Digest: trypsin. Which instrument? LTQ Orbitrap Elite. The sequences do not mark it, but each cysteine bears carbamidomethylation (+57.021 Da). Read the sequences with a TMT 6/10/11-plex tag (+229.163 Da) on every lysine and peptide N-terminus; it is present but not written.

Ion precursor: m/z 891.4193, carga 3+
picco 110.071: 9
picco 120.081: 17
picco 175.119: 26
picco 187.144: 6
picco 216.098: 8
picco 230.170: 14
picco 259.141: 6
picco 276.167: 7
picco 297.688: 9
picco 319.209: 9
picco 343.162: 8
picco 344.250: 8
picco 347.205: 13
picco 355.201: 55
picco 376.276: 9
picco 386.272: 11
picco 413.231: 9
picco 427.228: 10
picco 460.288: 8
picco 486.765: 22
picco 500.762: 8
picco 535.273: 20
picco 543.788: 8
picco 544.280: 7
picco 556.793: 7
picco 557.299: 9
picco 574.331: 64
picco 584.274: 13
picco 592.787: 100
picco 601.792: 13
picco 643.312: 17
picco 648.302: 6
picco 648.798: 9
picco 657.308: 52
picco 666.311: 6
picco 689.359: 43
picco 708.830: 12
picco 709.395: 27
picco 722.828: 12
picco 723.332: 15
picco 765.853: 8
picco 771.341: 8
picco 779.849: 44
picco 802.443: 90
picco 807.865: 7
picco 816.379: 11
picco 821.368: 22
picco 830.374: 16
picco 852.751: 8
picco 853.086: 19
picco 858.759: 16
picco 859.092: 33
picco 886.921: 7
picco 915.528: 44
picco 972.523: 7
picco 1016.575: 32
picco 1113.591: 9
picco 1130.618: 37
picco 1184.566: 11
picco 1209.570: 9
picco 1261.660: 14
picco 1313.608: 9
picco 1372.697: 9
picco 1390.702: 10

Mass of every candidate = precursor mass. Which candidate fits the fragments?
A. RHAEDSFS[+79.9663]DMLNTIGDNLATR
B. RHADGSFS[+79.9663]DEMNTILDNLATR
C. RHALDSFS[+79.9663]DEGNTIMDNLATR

RHADGSFS[+79.9663]DEMNTILDNLATR, option B.

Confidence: very high, 99%
Assignments:
* 175.119 = y_1
* 276.167 = y_2
* 347.205 = y_3
* 460.288 = y_4
* 574.331 = y_5
* 689.359 = y_6
* 802.443 = y_7
* 915.528 = y_8
* 1016.575 = y_9
* 1130.618 = y_10
* 1261.660 = y_11
* 1390.702 = y_12
* 386.272 = b_1
* 297.688 = b_3^2
* 709.395 = b_4
* 355.201 = b_4^2
* 427.228 = b_6^2
* 500.762 = b_7^2
* 259.141 = y_2-NH3
* 1113.591 = y_10-NH3
* 1372.697 = y_12-H2O
* 535.273 = b_8-H3PO4^2
* 1184.566 = b_9-H3PO4
* 592.787 = b_9-H3PO4^2
* 1313.608 = b_10-H3PO4
* 657.308 = b_10-H3PO4^2
* 722.828 = b_11-H3PO4^2
* 779.849 = b_12-H3PO4^2
* 830.374 = b_13-H3PO4^2
* 886.921 = b_14-H3PO4^2
* 858.759 = prec-H3PO4^3
* 216.098 = NT internal
* 343.162 = LDN internal
* 110.071 = imm(H)
* 120.081 = imm(F)
* 230.170 = whole tag
* 723.332 = b_11-H3PO4^2 isotope
* 859.092 = prec-H3PO4^3 isotope